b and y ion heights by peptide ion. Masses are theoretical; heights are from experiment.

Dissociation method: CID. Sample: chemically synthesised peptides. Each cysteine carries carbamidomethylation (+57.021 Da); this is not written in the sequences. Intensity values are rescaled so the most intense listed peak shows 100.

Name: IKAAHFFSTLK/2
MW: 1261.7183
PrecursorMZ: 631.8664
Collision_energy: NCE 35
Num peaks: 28
242.186 13 b2
260.197 7 y2
261.163 4 b5^2+
298.176 4 y5^2+
313.223 4 b3
361.245 5 y3
384.261 7 b4
408.232 2 b7^2+
440.240 10 y7^2+
448.277 8 y4
451.748 3 b8^2+
475.758 5 y8^2+
502.272 8 b9^2+
511.277 35 y9^2+
521.319 14 b5
558.814 12 b10^2+
575.324 57 y10^2+
595.345 26 y5
668.388 7 b6
742.413 28 y6
815.456 8 b7
879.472 40 y7
902.488 4 b8
950.509 26 y8
1003.536 21 b9
1021.547 100 y9
1116.620 19 b10
1149.641 1 y10

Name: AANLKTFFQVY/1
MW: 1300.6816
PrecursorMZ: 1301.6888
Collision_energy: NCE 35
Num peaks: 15
370.208 1 b4
409.208 1 y3
498.303 3 b5
556.277 1 y4
599.351 8 b6
703.345 1 y5
746.420 13 b7
804.393 1 y6
893.488 22 b8
932.488 6 y7
1021.547 25 b9
1045.572 5 y8
1120.615 100 b10
1159.615 4 y9
1230.652 1 y10

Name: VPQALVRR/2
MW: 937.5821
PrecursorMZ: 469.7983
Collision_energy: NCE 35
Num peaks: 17
175.119 19 y1
197.128 3 b2
272.190 1 y4^2+
307.708 5 y5^2+
325.187 2 b3
331.220 2 y2
371.738 9 y6^2+
396.224 4 b4
420.264 100 y7^2+
430.288 6 y3
509.308 4 b5
543.373 7 y4
608.377 2 b6
614.410 9 y5
742.468 5 y6
764.478 22 b7
839.521 1 y7

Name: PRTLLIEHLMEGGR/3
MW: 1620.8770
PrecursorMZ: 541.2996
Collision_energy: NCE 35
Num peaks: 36
175.119 4 y1
178.108 1 b3^2+
209.606 1 y4^2+
232.140 2 y2
254.161 5 b2
275.126 1 y5^2+
289.162 23 y3
291.192 2 b5^2+
347.734 4 b6^2+
355.209 2 b3
400.198 49 y7^2+
412.255 6 b7^2+
418.204 24 y4
464.719 9 y8^2+
468.293 37 b4
480.785 100 b8^2+
537.327 1 b9^2+
549.245 90 y5
577.803 6 y10^2+
581.377 21 b5
602.847 19 b10^2+
634.345 3 y11^2+
662.329 83 y6
667.368 25 b11^2+
684.869 6 y12^2+
694.461 34 b6
724.390 8 b13^2+
762.919 2 y13^2+
799.388 17 y7
823.504 67 b7
928.431 7 y8
960.562 8 b8
1041.515 1 y9
1073.647 1 b9
1154.599 1 y10
1204.687 1 b10

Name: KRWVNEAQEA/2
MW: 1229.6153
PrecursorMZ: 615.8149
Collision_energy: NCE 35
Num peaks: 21
219.098 2 y2
285.203 7 b2
342.701 1 b5^2+
347.156 5 y3
407.222 1 b6^2+
418.193 5 y4
442.741 9 b7^2+
471.283 4 b3
506.770 41 b8^2+
547.236 2 y5
570.351 18 b4
571.291 100 b9^2+
661.279 4 y6
684.394 10 b5
760.347 1 y7
813.437 25 b6
884.474 26 b7
946.427 4 y8
1012.532 20 b8
1102.528 6 y9
1141.575 1 b9

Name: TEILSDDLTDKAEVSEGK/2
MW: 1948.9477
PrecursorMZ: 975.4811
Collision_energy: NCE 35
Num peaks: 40
333.177 2 y3
344.182 24 b3
420.209 39 y4
457.266 6 b4
519.277 28 y5
532.267 3 y10^2+
544.298 17 b5
616.306 11 b11^2+
646.322 13 y12^2+
648.320 21 y6
651.825 2 b12^2+
659.325 6 b6
703.836 7 y13^2+
716.346 3 b13^2+
719.357 33 y7
747.352 24 y14^2+
774.352 19 b7
803.894 83 y15^2+
847.452 93 y8
860.436 100 y16^2+
887.436 15 b8
902.428 12 b17^2+
924.957 8 y17^2+
962.479 23 y9
988.483 5 b9
1063.527 59 y10
1103.510 17 b10
1176.611 57 y11
1231.605 9 b11
1291.638 55 y12
1302.642 24 b12
1406.665 31 y13
1431.685 34 b13
1493.697 63 y14
1530.753 39 b14
1606.781 13 y15
1617.785 8 b15
1719.865 3 y16
1746.828 21 b16
1803.849 1 b17

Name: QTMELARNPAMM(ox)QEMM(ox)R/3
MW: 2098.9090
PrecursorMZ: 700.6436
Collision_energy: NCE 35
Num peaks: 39
227.101 4 y3^2+
230.114 3 b2
322.154 9 y2
355.652 7 y5^2+
361.154 4 b3
429.169 8 y6^2+
453.195 29 y3
490.197 4 b4
521.261 41 b9^2+
530.208 10 y8^2+
556.779 100 b10^2+
578.734 19 y9^2+
582.237 41 y4
603.281 12 b5
622.300 40 b11^2+
635.756 9 y10^2+
695.817 9 b12^2+
710.296 54 y5
713.807 7 y11^2+
749.325 32 y12^2+
805.867 25 y13^2+
824.368 30 b14^2+
830.419 34 b7
857.331 23 y6
870.388 38 y14^2+
889.888 6 b15^2+
935.909 69 y15^2+
944.462 24 b8
963.406 7 b16^2+
986.432 49 y16^2+
988.372 17 y7
1041.515 4 b9
1059.409 2 y8
1112.552 21 b10
1156.462 5 y9
1243.592 10 b11
1270.505 1 y10
1390.628 2 b12
1518.686 1 b13

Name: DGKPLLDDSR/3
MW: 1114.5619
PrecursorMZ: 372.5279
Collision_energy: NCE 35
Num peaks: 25
131.579 1 y2^2+
173.056 2 b2
175.119 3 y1
189.093 1 y3^2+
246.606 15 y4^2+
256.147 3 b5^2+
262.151 33 y2
301.151 1 b3
303.148 12 y5^2+
312.689 46 b6^2+
359.690 1 y6^2+
377.178 10 y3
398.203 1 b4
408.217 3 y7^2+
427.716 9 b8^2+
471.232 1 b9^2+
472.264 6 y8^2+
492.205 100 y4
500.775 17 y9^2+
511.287 43 b5
605.289 5 y5
624.372 14 b6
718.373 1 y6
739.398 1 b7
815.426 1 y7

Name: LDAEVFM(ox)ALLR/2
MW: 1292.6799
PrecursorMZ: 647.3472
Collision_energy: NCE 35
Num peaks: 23
229.118 7 b2
288.203 24 y2
300.155 10 b3
310.183 1 y5^2+
401.287 13 y3
429.198 14 b4
433.252 2 y7^2+
472.324 18 y4
497.773 1 y8^2+
528.266 28 b5
533.292 21 y9^2+
590.805 1 y10^2+
619.360 22 y5
675.335 7 b6
766.428 100 y6
822.370 9 b7
865.496 44 y7
893.407 8 b8
994.539 13 y8
1006.491 22 b9
1065.576 12 y9
1119.575 13 b10
1180.603 2 y10

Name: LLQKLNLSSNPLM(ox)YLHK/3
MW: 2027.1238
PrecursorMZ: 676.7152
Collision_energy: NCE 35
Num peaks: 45
199.132 11 y3^2+
227.175 15 b2
242.168 4 b4^2+
284.172 11 y2
354.181 1 y5^2+
355.234 14 b3
397.256 9 y3
412.274 48 b7^2+
455.790 5 b8^2+
459.249 55 y7^2+
483.329 10 b4
499.306 10 b9^2+
516.271 36 y8^2+
556.327 22 b10^2+
559.787 21 y9^2+
560.319 26 y4
596.413 18 b5
603.303 19 y10^2+
661.396 58 b12^2+
707.354 52 y5
710.456 16 b6
716.866 27 y12^2+
734.913 14 b13^2+
773.408 57 y13^2+
816.445 14 b14^2+
820.439 26 y6
823.540 31 b7
837.456 30 y14^2+
872.987 11 b15^2+
901.485 88 y15^2+
910.572 21 b8
917.491 100 y7
941.516 25 b16^2+
958.027 9 y16^2+
997.604 23 b9
1031.534 14 y8
1111.647 29 b10
1118.566 12 y9
1205.598 11 y10
1318.682 1 y11
1321.784 1 b12
1432.725 1 y12
1468.819 1 b13
1545.809 1 y13
1631.883 1 b14